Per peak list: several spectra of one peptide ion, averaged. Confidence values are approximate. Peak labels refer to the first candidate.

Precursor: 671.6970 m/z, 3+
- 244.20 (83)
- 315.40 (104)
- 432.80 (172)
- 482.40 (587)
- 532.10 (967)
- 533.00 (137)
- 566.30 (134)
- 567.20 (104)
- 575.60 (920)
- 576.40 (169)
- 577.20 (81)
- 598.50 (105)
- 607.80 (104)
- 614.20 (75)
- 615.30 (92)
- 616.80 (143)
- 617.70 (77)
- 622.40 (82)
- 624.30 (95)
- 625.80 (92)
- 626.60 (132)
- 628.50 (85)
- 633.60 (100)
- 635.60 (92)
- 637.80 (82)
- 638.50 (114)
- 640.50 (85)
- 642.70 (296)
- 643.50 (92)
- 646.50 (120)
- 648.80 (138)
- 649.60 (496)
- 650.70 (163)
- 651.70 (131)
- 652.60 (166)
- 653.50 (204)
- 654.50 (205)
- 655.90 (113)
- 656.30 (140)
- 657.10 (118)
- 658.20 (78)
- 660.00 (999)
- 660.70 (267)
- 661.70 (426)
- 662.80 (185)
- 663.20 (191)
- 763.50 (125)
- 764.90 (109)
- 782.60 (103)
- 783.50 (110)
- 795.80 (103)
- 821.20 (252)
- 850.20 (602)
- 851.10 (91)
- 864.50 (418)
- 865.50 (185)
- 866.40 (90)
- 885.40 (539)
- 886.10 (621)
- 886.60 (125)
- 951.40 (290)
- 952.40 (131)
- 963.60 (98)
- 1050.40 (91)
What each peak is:
y2 244.20
y3 315.40
y7 763.50
y9 951.40
y10 1050.40
y13 2+ 660.70
b9 963.60
b9 2+ 482.40
b10 2+ 532.10
b12 2+ 625.80
b14 2+ 764.90
b16 2+ 850.20
b17 2+ 885.40
b8 2+ or y8 2+ 432.80
y11 2+ or b11 2+ 575.60
y8 or b8 864.50
y9 13C 952.40
Best hit: TAHRLDAVVVSTDYGLAPK, probability 99%
PTMs: none; Formula: C89H145N25O28; Theoretical neutral mass: 2012.0691 Da; Intensity explained: 41%; Bonds covered: 7 of 18; Protein: Arylacetamide deacetylase (Aadac, Q9QZH8); Position in protein: 131-149; Organism: Rattus norvegicus; Order not fixed by the main ion series: T1-D6, A7-V9, S11-T12, D13-Y14, G15-L16, P18-K19

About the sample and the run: organism=Rattus norvegicus. Fragmentation: CID. Fragment tolerance: 0.5 m/z.